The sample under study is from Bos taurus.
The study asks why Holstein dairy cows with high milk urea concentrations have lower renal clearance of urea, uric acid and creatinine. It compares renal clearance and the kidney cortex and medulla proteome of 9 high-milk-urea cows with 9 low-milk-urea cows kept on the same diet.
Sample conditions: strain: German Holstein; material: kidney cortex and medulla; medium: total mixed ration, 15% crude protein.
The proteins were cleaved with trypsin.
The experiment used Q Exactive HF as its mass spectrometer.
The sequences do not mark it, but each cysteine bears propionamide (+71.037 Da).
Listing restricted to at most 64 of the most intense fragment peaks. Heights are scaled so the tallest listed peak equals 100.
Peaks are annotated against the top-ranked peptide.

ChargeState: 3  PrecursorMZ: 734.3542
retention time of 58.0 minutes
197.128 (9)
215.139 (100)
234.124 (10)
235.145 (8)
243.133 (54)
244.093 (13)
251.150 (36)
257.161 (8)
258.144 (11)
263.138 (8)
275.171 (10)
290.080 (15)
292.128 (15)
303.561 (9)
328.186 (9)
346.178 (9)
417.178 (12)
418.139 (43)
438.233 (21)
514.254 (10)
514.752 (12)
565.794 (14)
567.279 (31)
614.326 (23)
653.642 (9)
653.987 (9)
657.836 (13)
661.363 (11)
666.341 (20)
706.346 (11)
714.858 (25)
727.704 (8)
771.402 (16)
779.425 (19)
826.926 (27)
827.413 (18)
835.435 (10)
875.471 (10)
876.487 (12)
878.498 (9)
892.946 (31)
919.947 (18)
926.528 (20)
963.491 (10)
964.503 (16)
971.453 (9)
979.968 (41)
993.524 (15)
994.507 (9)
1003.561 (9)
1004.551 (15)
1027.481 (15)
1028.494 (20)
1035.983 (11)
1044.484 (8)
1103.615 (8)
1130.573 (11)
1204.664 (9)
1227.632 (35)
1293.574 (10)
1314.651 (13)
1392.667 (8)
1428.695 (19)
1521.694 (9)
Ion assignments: y2 +QK (275.17), y3 +Y (438.23), y4 +E (567.28), y5 +V (666.34), y6 +L (779.43), y7 +V (878.50), y8 +D (993.52), y9 +H (1130.57), y9++ (565.79), y10 +P (1227.63), y10++ (614.33), y11 +S (1314.65), y11++ (657.84), y12 +N (1428.70), y12++ (714.86), y13++ +I (771.40), y14++ +Q (835.44), y15++ +D (892.95), y16++ +C (979.97), y16+++ (653.64), y17++ +E (1044.48), b2 +LE (243.13), b3 +C (417.18), y2-H2O (257.16), y2-NH3 (258.14), y12-NH3++ (706.35), y14-NH3++ (826.93), y16-NH3++ (971.45), y17-NH3++ (1035.98), a2 (215.14), int. DQ (244.09), int. CD (290.08), int. YQ (292.13), int. DVL (328.19), int. CDQ (418.14), int. PHDVLV (661.36)
Proposed peptides: {"LECDQINSPHDVLVEYQK": "confident"}
Modified residues: only the fixed ones | Molecular formula: C95H149N25O33S | Calculated monoisotopic mass: 2200.0470 Da | Explained intensity: 68% | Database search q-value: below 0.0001 | From protein: Uridine phosphorylase (UPP2, A0AAF6DLQ4) | Precursor neutral mass: 2200.041 Da